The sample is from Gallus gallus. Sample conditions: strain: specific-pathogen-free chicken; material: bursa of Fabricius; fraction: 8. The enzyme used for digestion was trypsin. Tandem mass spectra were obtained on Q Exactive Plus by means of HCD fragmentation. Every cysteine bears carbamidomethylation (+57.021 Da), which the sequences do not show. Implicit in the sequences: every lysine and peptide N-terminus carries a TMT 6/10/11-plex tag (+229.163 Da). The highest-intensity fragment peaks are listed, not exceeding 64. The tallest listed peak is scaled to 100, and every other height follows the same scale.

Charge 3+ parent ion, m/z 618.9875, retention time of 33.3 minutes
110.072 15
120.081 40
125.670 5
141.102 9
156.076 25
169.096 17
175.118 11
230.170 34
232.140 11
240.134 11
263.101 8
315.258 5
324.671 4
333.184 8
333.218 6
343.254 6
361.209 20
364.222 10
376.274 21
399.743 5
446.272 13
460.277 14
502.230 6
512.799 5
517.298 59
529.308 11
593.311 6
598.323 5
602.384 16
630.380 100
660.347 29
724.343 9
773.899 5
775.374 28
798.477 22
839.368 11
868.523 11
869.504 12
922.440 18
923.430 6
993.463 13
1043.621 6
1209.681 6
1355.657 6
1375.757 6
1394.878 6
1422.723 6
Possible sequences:
#1 MVGLPAAFDMM[+15.9949]LTGR (0.80)
#2 MVGLPAAFDM[+15.9949]MLTGR (0.15)
The peaks do not settle the modification site.
Observed mass: 1853.941 Da
Assigned peaks, taking the likeliest candidate: 175.118 = y1; 232.140 = y2; 333.184 = y3; 446.272 = y4; 593.311 = y5; 724.343 = y6; 839.368 = y7; 361.209 = b1; 460.277 = b2; 517.298 = b3; 630.380 = b4; 798.477 = b6; 869.504 = b7; 529.308 = y5-64; 660.347 = y6-64; 775.374 = y7-64; 922.440 = y8-64; 333.218 = a1; 602.384 = a4; 141.102 = int. PA-28; 169.096 = int. PA; 240.134 = int. PAA; 263.101 = int. FD; 502.230 = int. PAAFD; 120.081 = immonium F; 230.170 = tag ion